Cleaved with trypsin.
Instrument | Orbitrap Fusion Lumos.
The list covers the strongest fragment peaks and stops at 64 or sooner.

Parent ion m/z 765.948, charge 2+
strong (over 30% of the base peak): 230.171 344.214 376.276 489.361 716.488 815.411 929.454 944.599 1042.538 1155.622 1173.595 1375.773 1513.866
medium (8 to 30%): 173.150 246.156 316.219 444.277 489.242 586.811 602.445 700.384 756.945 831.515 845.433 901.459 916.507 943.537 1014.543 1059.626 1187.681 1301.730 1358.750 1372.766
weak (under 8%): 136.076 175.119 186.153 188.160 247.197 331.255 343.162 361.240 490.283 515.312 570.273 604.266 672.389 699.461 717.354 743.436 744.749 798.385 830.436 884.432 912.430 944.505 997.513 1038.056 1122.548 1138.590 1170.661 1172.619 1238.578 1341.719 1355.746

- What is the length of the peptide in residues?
  Its length is 9 residues.

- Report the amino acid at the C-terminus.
  Residue: lysine (K).

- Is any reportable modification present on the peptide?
  Yes. Present: a TMT 6/10/11-plex tag on the N-terminus and a TMT 6/10/11-plex tag on K9.

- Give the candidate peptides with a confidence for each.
  (+229.16)-NQDLDNLIK(+229.16), 0.99

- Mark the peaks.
  - y1, 376.276
- y2, 489.361
- y3, 602.445
- y4, 716.488
- y5, 831.515
- y6, 944.599
- y7, 1059.626
- y8, 1187.681
- b1, 344.214
- b4, 700.384
- b5, 815.411
- b6, 929.454
- b7, 1042.538
- b8, 1155.622
- y4-NH3, 699.461
- y8-NH3, 1170.661
- b3-NH3, 570.273
- b5-NH3, 798.385
- b6-NH3, 912.430
- b8-NH3, 1138.590
- a1, 316.219
- a2, 444.277
- a4, 672.389
- a6, 901.459
- a7, 1014.543
- precursor-H2O++, 756.945
- LDN internal, 343.162
- tag ion, 230.171

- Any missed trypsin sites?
  No site was missed.

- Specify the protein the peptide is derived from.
  Sciellin (SCEL, A0A8P0SAQ6), residues 494 to 502; the same sequence is also encoded elsewhere (other genes: 17).